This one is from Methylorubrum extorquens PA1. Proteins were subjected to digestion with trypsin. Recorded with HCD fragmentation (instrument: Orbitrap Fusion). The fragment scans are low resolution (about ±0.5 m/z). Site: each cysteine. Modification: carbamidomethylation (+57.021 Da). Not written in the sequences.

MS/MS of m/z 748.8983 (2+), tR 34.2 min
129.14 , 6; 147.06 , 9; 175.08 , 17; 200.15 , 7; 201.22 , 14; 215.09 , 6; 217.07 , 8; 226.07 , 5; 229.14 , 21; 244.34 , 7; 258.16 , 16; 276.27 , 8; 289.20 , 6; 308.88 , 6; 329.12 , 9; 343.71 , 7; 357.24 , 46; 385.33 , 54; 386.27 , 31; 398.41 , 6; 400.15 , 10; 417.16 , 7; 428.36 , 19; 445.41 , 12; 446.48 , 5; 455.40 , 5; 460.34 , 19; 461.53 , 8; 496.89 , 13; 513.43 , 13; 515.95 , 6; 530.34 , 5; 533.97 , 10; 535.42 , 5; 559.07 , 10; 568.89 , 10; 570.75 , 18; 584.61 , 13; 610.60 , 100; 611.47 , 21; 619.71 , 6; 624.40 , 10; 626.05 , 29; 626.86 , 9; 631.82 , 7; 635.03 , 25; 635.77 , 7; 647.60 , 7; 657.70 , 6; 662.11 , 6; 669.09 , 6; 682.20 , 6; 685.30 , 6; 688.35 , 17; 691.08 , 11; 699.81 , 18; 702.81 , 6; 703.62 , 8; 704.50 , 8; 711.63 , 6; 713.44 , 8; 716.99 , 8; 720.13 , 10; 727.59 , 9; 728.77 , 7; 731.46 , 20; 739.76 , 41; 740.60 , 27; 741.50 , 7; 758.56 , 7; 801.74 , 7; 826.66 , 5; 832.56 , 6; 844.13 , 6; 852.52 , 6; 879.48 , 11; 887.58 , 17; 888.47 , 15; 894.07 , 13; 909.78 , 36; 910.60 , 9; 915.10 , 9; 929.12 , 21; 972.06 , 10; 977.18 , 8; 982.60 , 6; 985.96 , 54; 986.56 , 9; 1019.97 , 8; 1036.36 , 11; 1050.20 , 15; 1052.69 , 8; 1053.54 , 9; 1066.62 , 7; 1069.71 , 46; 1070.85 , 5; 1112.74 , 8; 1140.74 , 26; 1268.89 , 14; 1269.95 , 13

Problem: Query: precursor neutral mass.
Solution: In daltons, 1495.782, from (m/z − 1.00728) × 2.

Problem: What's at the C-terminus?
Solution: R, that is, arginine.

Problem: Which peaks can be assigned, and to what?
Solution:
- 175.08: y1 +R
- 385.33: y3 +PL
- 513.43: y4 +K
- 610.60: y5 +P
- 852.52: y7 +LE
- 909.78: y8 +G
- 455.40: y8^2
- 1069.71: y9 +C
- 535.42: y9^2
- 1140.74: y10 +A
- 1268.89: y11 +Q
- 635.03: y11^2
- 699.81: y12^2 +E
- 229.14: b2 +VE
- 357.24: b3 +Q
- 428.36: b4 +A
- 758.56: b7 +CGL
- 887.58: b8 +E
- 1112.74: b10 +PK
- 1052.69: y9-NH3
- 201.22: a2
- 329.12: a3
- 611.47: y5 M+1
- 910.60: y8 M+1
- 1070.85: y9 M+1
- 1269.95: y11 M+1

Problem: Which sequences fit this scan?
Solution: VEQACGLEPKPLR - near certain

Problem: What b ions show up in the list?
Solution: b2, b3, b4, b7, b8 and b10.

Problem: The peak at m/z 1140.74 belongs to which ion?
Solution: Peak at m/z 1140.74, assigned y10: the last 10 residues (ACGLEPKPLR), charge 1+.

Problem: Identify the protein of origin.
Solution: Methylmalonyl-CoA beta subunit (mcmB, A0A2N9ARV5), residues 300 to 312; the same sequence is also encoded elsewhere (other genes: 1).

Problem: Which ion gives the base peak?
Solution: The signal at m/z 610.60 corresponds to y5, namely the last 5 residues (PKPLR), charge 1+.